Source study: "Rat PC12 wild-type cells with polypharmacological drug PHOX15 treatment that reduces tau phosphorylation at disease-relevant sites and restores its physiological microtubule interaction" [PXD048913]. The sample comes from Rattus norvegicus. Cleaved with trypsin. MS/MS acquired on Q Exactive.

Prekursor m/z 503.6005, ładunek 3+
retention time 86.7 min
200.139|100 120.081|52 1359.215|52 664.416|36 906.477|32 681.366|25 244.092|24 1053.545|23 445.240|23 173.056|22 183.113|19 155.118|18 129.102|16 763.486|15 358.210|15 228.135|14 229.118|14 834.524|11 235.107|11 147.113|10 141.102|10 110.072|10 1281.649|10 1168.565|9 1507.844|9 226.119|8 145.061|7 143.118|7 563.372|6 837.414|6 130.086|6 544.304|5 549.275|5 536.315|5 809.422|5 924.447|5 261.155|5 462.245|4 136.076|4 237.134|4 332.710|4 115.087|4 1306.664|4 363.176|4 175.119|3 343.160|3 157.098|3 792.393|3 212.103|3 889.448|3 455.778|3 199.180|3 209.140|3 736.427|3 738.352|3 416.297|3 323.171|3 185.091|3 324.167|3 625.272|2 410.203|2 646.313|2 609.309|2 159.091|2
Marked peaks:
ion	m/z
y(1)	147.113
y(2)	261.155
y(3)	358.210
y(4)	445.240
y(5)	544.304
y(6)	681.366
y(7)	809.422
y(8)	906.477
y(9)	1053.545
y(10)	1168.565
y(11)	1281.649
b(2)	228.135
y(1)-18	129.102
y(1)-17	130.086
y(7)-17	792.393
y(8)-17	889.448
a(2)	200.139
internal-SP-28	157.098
internal-SP	185.091
internal-HV-28	209.140
internal-PN	212.103
internal-PQ	226.119
internal-LD	229.118
internal-HV	237.134
internal-HVS	324.167
internal-PQH	363.176
internal-PQHV	462.245
internal-PQHVS	549.275
imm H	110.072
imm F	120.081
Call: NILDFPQHVSPNK
Est. probability: 0.99
Modified residues: none; Chemical formula: C68H105N19O20; Share of listed intensity explained: 57%; Cleavages seen: 11 of 12; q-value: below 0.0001; Protein match: Thimet oligopeptidase (Thop1, P24155); Residues: 80-92; Neutral mass: 1507.780 Da; Order taken from the database: N1-I2